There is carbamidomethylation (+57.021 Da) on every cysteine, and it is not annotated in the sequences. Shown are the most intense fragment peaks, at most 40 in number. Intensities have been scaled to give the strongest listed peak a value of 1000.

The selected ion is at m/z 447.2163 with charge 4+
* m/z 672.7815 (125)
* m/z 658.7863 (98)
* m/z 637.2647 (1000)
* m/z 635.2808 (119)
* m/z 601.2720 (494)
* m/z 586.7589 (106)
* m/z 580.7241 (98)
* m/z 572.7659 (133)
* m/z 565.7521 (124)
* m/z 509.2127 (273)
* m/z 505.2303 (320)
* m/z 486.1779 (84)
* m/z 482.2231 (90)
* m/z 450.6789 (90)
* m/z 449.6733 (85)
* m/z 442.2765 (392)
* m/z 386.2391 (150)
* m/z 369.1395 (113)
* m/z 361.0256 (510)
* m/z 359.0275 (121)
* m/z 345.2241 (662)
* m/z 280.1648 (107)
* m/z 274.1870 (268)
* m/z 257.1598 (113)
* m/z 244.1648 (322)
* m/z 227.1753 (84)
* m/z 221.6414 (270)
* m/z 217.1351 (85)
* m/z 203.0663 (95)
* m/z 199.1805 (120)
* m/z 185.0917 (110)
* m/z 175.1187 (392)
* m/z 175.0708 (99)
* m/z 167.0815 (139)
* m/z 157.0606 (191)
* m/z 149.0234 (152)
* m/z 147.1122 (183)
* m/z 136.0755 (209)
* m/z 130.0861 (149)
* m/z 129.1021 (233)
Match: LELFLPEEYPMAAPK, carrying a calcium ion in place of two protons (+37.947 Da) at an undetermined site
Probability: 0.40
Precursor neutral mass: 1784.836 Da
Peak annotations:
mz,ion
244.1648,y(2)
129.1021,y(1)-H2O
136.0755,imm Y
147.1122,y(1)
386.2391,y(4)
130.0861,y(1)-NH3

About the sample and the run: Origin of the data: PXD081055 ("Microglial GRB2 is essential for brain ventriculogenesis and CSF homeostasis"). organism=Mus musculus. Whole brain lysed in RIPA, reduced, alkylated, chloroform/methanol precipitated, LysC/trypsin digested, C18 desalted; nanoLC (nanoACQUITY C18, 180 min gradient) on Q Exactive Plus, data-dependent top-20 HCD, label-free quantification. The sample: material: whole brain; genotype: microglia-specific Grb2 knockout (Cx3cr1-Cre Grb2 fl/fl); health: hydrocephalus. Enzyme used for proteolysis: trypsin. The measurements used Q Exactive Plus as the mass spectrometer and HCD for fragmentation.